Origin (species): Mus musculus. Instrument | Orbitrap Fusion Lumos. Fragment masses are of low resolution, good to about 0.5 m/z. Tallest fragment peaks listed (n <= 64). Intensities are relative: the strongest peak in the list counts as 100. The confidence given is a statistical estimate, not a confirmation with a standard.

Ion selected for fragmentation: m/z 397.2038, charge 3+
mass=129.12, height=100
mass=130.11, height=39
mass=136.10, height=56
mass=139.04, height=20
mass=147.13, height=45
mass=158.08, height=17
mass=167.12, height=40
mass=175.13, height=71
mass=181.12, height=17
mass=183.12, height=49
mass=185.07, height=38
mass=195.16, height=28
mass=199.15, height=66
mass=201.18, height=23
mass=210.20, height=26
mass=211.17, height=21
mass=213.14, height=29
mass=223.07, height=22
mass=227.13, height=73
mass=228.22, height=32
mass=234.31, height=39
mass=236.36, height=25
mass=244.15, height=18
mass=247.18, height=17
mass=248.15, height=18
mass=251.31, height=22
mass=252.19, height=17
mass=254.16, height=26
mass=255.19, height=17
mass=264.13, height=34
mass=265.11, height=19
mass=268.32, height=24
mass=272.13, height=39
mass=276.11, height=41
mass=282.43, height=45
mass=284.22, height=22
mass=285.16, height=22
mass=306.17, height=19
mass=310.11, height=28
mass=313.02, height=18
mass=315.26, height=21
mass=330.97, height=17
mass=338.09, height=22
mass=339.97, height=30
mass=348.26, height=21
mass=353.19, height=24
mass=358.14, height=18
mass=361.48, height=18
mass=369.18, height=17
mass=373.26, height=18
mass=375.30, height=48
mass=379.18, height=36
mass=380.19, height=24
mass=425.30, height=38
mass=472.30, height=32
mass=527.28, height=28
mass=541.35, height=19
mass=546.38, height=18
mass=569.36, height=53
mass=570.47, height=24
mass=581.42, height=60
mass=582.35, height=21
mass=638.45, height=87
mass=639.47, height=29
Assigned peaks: [(175.13, "y1"), (375.30, "y3"), (472.30, "y4"), (158.08, "y1-NH3"), (541.35, "y5-H3PO4"), (210.20, "b2-H2O"), (276.11, "y2 or b5²⁺")]
Hits:
1) KVPEPS(ph)PVTR (99%)
Mods: phosphorylation on S6 | Elemental formula: C49H85N14O18P | Calculated monoisotopic mass: 1188.5904 Da | Backbone bonds with an ion: 3 of 9 | Organism: Mus musculus | Measured neutral mass: 1188.590 Da | Order not shown by the fragments: K1-S6, V8-T9